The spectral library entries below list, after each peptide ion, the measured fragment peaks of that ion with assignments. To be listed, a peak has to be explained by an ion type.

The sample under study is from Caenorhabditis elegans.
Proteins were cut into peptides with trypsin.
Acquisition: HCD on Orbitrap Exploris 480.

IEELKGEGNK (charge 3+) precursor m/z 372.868
129.101 999 y1-H2O
130.086 141 y1-NH3
147.112 173 y1
215.138 390 a2
231.096 128 internal EE-CO
241.081 54 internal EE-H2O
242.185 55 internal LK
243.132 174 b2
259.091 164 internal EE
316.669 83 y6^2
318.177 120 y3
428.726 260 b8^2
437.736 52 y8^2
493.248 394 y9-H2O^2
504.238 413 y5
614.319 56 y6-H2O
632.330 290 y6
745.418 78 y7
Confidence: firm

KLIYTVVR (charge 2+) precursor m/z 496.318
136.075 600 imm. Y
173.126 88 internal TV-CO
175.118 395 y1
183.111 65 internal TV-H2O
201.123 156 internal TV
224.174 62 b2-H2O
225.157 102 b2-NH3
242.183 117 b2
337.256 62 b3-H2O
355.265 69 b3
474.301 180 y4
487.798 86 precursor-NH3^2
637.362 652 y5
750.447 999 y6
863.531 803 y7
Confidence: firm